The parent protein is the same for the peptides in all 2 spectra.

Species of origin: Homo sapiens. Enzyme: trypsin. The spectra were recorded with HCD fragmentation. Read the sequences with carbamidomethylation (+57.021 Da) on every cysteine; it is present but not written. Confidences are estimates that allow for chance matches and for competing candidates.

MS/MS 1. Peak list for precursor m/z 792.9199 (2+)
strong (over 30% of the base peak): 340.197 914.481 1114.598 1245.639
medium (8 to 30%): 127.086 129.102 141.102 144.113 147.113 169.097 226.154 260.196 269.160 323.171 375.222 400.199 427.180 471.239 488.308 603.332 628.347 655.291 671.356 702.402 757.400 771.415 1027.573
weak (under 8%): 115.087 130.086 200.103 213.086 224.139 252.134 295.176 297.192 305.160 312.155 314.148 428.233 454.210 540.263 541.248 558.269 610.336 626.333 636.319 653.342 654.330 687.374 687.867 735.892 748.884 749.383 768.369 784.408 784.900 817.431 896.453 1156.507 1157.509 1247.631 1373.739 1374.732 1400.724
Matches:
* [Carbamyl]-APKMSLPDVDLDLK	very strong
Peaks accounted for: {"147.113": "y1+", "260.196": "y2+", "375.222": "y3+", "488.308": "y4+", "603.332": "y5+", "702.402": "y6+", "817.431": "y7+", "914.481": "y8+", "1027.573": "y9+", "1114.598": "y10+", "1245.639": "y11+", "1373.739": "y12+", "687.374": "y12++", "735.892": "y13++", "340.197": "b3+", "471.239": "b4+", "558.269": "b5+", "671.356": "b6+", "129.102": "y1-H2O+", "130.086": "y1-NH3+", "323.171": "b3-NH3+", "454.210": "b4-NH3+", "540.263": "b5-H2O+", "541.248": "b5-NH3+", "653.342": "b6-H2O+", "654.330": "b6-NH3+", "784.408": "p-NH3++", "213.086": "internal-PD", "226.154": "internal-PK", "312.155": "internal-PDV", "427.180": "internal-PDVD", "655.291": "internal-PDVDLD", "1374.732": "y12+ isotope"}

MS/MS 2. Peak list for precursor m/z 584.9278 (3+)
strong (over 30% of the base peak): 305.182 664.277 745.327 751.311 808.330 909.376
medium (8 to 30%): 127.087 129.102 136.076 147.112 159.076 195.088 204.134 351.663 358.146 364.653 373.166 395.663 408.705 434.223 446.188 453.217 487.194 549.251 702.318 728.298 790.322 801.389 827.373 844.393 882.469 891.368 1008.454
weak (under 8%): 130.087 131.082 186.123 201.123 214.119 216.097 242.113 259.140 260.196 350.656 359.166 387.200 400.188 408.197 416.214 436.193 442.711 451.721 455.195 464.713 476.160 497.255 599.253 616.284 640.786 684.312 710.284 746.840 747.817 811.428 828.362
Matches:
* [Carbamyl]-SKGHYEVTGSDDETGK	very strong
Peaks accounted for: {"147.112": "y1+", "204.134": "y2+", "305.182": "y3+", "434.223": "y4+", "549.251": "y5+", "664.277": "y6+", "751.311": "y7+", "808.330": "y8+", "909.376": "y9+", "455.195": "y9++", "1008.454": "y10+", "747.817": "y14++", "259.140": "b2+", "453.217": "b4+", "616.284": "b5+", "745.327": "b6+", "373.166": "b6++", "844.393": "b7+", "129.102": "y1-H2O+", "130.087": "y1-NH3+", "186.123": "y2-H2O+", "416.214": "y4-H2O+", "790.322": "y8-H2O+", "395.663": "y8-H2O++", "891.368": "y9-H2O+", "446.188": "y9-H2O++", "242.113": "b2-NH3+", "436.193": "b4-NH3+", "599.253": "b5-NH3+", "728.298": "b6-NH3+", "364.653": "b6-NH3++", "827.373": "b7-NH3+", "464.713": "b8-NH3++", "131.082": "internal-TG-CO", "159.076": "internal-TG", "195.088": "internal-GH", "201.123": "internal-VT", "487.194": "internal-GHYE", "136.076": "immonium Y"}

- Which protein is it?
  Neuroblast differentiation-associated protein AHNAK (AHNAK, Q09666).